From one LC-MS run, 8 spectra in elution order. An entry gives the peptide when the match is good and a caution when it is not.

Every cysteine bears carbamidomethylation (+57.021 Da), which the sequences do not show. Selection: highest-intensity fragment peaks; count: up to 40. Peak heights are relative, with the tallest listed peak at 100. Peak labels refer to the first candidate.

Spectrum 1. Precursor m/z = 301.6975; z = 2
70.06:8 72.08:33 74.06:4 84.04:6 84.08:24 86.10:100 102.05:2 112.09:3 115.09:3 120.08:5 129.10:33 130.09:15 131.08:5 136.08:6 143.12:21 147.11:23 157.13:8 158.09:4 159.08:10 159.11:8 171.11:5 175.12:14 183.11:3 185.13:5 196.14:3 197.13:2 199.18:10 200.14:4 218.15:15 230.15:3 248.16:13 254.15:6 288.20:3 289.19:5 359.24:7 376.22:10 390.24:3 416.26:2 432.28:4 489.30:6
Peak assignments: -
Candidates: no peptide assigned

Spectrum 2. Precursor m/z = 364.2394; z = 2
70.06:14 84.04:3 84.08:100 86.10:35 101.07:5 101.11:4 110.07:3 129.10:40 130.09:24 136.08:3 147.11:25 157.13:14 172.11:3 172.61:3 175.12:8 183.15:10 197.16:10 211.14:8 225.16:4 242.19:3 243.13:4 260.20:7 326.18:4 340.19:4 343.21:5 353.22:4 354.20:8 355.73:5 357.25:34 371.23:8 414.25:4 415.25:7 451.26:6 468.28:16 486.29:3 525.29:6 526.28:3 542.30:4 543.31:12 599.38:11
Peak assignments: 147.11: y_1 +K; 260.20: y_2 +L; 357.25: y_3 +P; 371.23: b_4; 468.28: b_5 +P; 129.10: y_1-H2O; 130.09: y_1-NH3; 242.19: y_2-H2O; 353.22: b_4-H2O; 355.73: parent-NH3++; 70.06: Imm-P; 84.08: Imm-K-NH3; 86.10: Imm-L/I; 101.11: Imm-K
Candidates:
1. SGLLPLK	outside chance, 25%

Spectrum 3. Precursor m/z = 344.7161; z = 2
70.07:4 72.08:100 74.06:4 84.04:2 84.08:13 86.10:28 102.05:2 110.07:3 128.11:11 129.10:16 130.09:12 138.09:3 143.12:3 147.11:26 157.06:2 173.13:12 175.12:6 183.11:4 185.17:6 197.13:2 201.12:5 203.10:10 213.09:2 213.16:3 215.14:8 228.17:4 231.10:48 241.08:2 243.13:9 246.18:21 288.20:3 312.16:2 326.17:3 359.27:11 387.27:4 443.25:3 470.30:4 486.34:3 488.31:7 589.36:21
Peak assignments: -
Candidates: no confident match

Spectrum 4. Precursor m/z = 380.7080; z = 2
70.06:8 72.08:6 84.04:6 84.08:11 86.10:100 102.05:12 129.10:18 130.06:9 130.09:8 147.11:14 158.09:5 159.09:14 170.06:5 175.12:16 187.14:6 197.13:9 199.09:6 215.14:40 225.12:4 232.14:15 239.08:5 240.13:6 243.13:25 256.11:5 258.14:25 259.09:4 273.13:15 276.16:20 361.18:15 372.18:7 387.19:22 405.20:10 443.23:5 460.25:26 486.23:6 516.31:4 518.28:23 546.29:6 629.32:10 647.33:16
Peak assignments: 175.12: y_1 +R; 232.14: y_2 +G; 258.14: b_3 +ASV; 158.09: y_1-NH3; 243.13: y_4-H2O++; 240.13: b_3-H2O; 72.08: Imm-V
Candidates:
1. ASVDRGR	outside chance, 25%

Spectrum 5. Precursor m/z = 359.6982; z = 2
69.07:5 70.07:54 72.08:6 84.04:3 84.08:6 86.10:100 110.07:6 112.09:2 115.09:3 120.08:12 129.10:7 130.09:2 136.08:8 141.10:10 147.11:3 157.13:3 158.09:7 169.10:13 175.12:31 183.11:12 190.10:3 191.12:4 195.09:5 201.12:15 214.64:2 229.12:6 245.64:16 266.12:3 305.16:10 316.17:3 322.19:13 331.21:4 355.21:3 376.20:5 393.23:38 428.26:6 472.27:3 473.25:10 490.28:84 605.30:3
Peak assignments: -
Candidates: unidentified

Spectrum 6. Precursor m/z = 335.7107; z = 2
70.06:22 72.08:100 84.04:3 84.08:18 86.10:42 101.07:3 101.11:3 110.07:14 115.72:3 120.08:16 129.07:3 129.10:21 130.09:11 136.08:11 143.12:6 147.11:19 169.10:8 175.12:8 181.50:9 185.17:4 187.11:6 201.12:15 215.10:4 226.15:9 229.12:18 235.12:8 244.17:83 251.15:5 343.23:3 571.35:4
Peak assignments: -
Candidates: no confident match

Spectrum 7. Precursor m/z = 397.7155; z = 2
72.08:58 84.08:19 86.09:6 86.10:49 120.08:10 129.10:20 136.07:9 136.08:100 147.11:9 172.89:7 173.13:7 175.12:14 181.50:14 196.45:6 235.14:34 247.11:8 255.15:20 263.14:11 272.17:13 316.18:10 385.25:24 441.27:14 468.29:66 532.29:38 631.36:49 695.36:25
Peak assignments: 175.12: y_1 +R; 532.29: y_5; 695.36: y_6 +Y; 263.14: b_2 +VY; 235.14: a_2; 72.08: Imm-V; 136.08: Imm-Y
Candidates:
1. VYGRGSR	outside chance, 30%

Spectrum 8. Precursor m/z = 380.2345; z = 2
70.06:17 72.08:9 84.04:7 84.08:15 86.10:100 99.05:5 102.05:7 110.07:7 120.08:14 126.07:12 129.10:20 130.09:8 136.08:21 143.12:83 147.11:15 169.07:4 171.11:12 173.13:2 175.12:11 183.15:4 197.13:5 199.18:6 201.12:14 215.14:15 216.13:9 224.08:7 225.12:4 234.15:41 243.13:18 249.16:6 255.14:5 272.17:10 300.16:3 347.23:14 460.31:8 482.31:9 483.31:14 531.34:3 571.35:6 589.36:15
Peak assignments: 147.11: y_1 +K; 234.15: y_2 +S; 347.23: y_3 +L; 460.31: y_4 +I; 243.13: b_2 +EL; 300.16: b_3 +G; 129.10: y_1-H2O; 130.09: y_1-NH3; 216.13: y_2-H2O; 225.12: b_2-H2O; 102.05: a_1; 215.14: a_2; 143.12: int. LG-CO; 171.11: int. LG; 173.13: int. LS-CO; 201.12: int. LS; 84.04: Imm-E-H2O; 84.08: Imm-K-NH3; 86.10: Imm-L/I
Candidates:
1. ELGILSK	favoured, 80%

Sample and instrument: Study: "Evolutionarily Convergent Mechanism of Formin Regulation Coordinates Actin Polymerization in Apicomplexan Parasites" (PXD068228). The material is from Toxoplasma gondii ME49. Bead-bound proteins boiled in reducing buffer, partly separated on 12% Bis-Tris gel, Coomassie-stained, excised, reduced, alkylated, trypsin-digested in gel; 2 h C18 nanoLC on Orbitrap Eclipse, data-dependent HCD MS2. Sample details: strain: ME49; extract: in-gel tryptic digest. Proteolysis was carried out with trypsin. MS used: Orbitrap Eclipse.